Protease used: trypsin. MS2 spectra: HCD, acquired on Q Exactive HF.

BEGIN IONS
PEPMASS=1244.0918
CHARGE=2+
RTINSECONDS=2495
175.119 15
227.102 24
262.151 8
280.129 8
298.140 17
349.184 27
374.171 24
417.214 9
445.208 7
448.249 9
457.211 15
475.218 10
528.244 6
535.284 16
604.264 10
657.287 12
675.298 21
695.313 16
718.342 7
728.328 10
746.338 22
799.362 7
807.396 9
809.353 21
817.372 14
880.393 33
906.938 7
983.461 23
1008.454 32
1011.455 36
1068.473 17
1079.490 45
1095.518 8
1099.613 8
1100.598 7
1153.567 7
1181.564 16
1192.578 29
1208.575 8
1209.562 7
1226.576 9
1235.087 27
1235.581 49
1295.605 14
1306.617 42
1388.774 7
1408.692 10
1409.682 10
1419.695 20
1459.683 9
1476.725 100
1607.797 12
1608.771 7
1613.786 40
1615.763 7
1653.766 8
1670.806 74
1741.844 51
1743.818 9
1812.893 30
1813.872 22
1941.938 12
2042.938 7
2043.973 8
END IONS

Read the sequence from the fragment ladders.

A precursor at m/z 1244.0918 with charge 2+ means a neutral mass of 2486.169 Da.

y ladder from the C-terminus, baseline water + proton = 19.018:
y1 175.119: +156.101 = R
y2 262.151: +87.032 = S
y3 349.184: +87.033 = S
y4 448.249: +99.065 = V
y5 535.284: +87.035 = S
y6 695.313: +160.029 = C(+57.02)
y7 809.353: +114.040 = N
y8 880.393: +71.040 = A
y9 1008.454: +128.061 = Q
y10 1079.490: +71.036 = A
y11 1192.578: +113.088 = L/I
y12 1306.617: +114.039 = N
y13 1419.695: +113.078 = L/I
y14 1476.725: +57.030 = G
y15 1613.786: +137.061 = H
y16 1670.806: +57.020 = G
y17 1741.844: +71.038 = A
y18 1812.893: +71.049 = A
y19 1941.938: +129.045 = E
From the final y ion to the whole peptide (MH+): 545.24 = a gap that this step does not resolve

The b ladder begins at 1.007 (a proton) and is read from the N-terminus:
b 298.140: +297.133 = a gap that this step does not resolve
b 445.208: +147.068 = F
b 675.298: +230.090 = a gap, perhaps E + T, or M + V
b 746.338: +71.040 = A
b 817.372: +71.034 = A
b 1011.455: +194.083 = a gap, perhaps G + H
b 1068.473: +57.018 = G
b 1181.564: +113.091 = L/I
b 1295.605: +114.041 = N
b 1408.692: +113.087 = L/I
b 1607.797: +199.105 = a gap, perhaps A + Q

Given the precursor mass, the b ion at 445.208 and the y ion at 1941.938 break bonds that are 101.04 apart: T

What the steps support is (297.133 Da)FTEAAGHGLNLAQANC(+57.02)SVSSR; they leave the rest open. Leu and Ile weigh the same, so both are written L.

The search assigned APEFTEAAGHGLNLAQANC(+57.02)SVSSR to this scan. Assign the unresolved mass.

297.133 = APE (calculated 297.132)
Its calculated mass is 2486.161 Da, and the precursor gives 2486.169.

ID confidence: high, 99%
Identified fragments:
y(1)	175.119
PE internal	227.102
y(2)	262.151
b(3)-H2O	280.129
b(3)	298.140
y(3)	349.184
PEF internal	374.171
a(4)	417.214
b(4)	445.208
y(4)	448.249
PEFT internal	475.218
b(5)-H2O	528.244
y(5)	535.284
PEFTE internal	604.264
b(6)-H2O	657.287
b(6)	675.298
y(6)	695.313
a(7)	718.342
b(7)-H2O	728.328
b(7)	746.338
b(8)-H2O	799.362
y(15)++	807.396
y(7)	809.353
b(8)	817.372
y(8)	880.393
y(18)++	906.938
a(10)	983.461
y(9)	1008.454
b(10)	1011.455
b(11)	1068.473
y(10)	1079.490
y(21)++	1095.518
a(12)	1153.567
b(12)	1181.564
y(11)	1192.578
y(23)++	1208.575
precursor-H2O++	1235.087
precursor-NH3++	1235.581
b(13)	1295.605
y(12)	1306.617
b(14)	1408.692
y(13)	1419.695
y(14)-NH3	1459.683
y(14)	1476.725
b(16)	1607.797
y(15)	1613.786
y(16)-NH3	1653.766
y(16)	1670.806
y(17)	1741.844
y(18)	1812.893
y(19)	1941.938